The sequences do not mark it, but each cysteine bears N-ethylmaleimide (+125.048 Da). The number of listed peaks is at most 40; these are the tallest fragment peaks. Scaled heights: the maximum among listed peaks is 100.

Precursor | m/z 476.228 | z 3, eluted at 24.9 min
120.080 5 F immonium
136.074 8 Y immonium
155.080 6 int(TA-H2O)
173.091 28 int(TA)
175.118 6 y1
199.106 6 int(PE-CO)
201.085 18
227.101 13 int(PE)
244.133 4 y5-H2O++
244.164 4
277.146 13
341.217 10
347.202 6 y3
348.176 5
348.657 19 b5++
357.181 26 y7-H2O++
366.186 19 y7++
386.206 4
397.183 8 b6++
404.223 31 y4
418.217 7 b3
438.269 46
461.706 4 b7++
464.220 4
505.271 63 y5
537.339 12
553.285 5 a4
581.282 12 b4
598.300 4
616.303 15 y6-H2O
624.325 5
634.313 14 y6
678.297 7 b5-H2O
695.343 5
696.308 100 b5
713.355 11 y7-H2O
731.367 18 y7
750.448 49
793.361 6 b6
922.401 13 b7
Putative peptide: FRNYDPETGTAR - 0.99
PTMs: none
Monoisotopic mass: 1425.6637 Da
Bond coverage: 8 of 11
Observed mass: 1425.662 Da
Residues the ladder does not order: F1-N3, T10-A11

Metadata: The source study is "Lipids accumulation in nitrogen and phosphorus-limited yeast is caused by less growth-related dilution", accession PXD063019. Species in the dataset: Yarrowia lipolytica and Rhodotorula toruloides. Cryomilled cells lysed in SDS, reduced, NEM-alkylated, methanol-chloroform precipitated, UPS2 spiked, LysC/trypsin digested, medium-pH reverse-phase fractionated into 24 fractions; label-free DDA on nLC-1200 with Orbitrap Fusion Lumos, 90-min gradient. Recorded for this sample: strain: IFO0880; material: cells; method: label-free data-dependent acquisition, Orbitrap Fusion Lumos. The digesting enzyme was trypsin. Dissociation method: HCD.